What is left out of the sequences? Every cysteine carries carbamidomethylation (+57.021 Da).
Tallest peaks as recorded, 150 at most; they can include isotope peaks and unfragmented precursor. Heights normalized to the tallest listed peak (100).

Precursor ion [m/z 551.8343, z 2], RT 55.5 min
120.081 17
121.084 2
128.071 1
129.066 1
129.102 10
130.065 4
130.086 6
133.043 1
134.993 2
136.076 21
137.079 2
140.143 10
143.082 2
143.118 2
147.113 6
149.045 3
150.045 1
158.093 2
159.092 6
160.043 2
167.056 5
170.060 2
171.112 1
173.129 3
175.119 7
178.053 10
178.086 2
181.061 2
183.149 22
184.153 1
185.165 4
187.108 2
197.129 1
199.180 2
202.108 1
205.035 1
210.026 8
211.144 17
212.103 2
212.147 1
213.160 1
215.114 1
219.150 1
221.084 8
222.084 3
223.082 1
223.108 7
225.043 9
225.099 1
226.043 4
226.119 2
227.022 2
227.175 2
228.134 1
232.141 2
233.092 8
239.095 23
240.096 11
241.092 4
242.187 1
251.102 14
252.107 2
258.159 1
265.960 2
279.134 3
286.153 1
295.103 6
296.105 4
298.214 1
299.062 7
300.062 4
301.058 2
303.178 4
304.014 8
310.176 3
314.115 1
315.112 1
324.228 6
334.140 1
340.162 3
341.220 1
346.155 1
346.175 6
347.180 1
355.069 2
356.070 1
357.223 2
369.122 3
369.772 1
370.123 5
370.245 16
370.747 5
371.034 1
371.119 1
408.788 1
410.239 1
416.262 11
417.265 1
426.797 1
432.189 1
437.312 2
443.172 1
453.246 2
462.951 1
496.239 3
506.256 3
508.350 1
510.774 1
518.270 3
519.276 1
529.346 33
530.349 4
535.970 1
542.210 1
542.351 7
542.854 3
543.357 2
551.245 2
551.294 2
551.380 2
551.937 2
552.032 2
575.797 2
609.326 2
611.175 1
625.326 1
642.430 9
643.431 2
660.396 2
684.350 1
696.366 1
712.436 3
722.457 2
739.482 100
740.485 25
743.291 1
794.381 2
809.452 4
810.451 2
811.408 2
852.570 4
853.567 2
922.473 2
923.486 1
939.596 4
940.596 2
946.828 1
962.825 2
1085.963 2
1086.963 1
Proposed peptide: YSIPIILAGR
Estimated probability: 0.99
Modifications: none; Elemental formula: C52H87N13O13; Error: -0.5 ppm; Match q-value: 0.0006; From protein: Probable ATP-dependent RNA helicase DDX4 (DDX4, Q9NQI0); Neutral mass: 1101.654 Da
Interpreted peaks:
129.066	int(AG)
136.076	immonium Y
137.079	immonium Y iso1
158.093	y1-NH3
175.119	y1
183.149	int(IP-CO)
184.153	int(IP-CO) iso1
199.180	int(II-CO)
211.144	int(IP)
212.147	int(IP) iso1
215.114	y2-NH3
223.108	a2
227.175	int(II)
232.141	y2
233.092	b2-H2O
251.102	b2
252.107	b2 iso1
286.153	y3-NH3
298.214	int(ILA)
303.178	y3
324.228	int(IPI)
346.175	b3-H2O
347.180	b3-H2O iso1
370.245	y7^2
370.747	y7^2 iso1
416.262	y4
417.265	y4 iso1
437.312	int(IPII)
508.350	int(PIILA)
529.346	y5
530.349	y5 iso1
642.430	y6
643.431	y6 iso1
722.457	y7-NH3
739.482	y7
740.485	y7 iso1
852.570	y8
853.567	y8 iso1
939.596	y9
940.596	y9 iso1

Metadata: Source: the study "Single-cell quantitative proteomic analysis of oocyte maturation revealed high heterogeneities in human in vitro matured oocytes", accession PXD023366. Biological source: Homo sapiens. Proteolytic enzyme: trypsin. For these measurements the instrument was Q Exactive HF and fragmentation was done by HCD.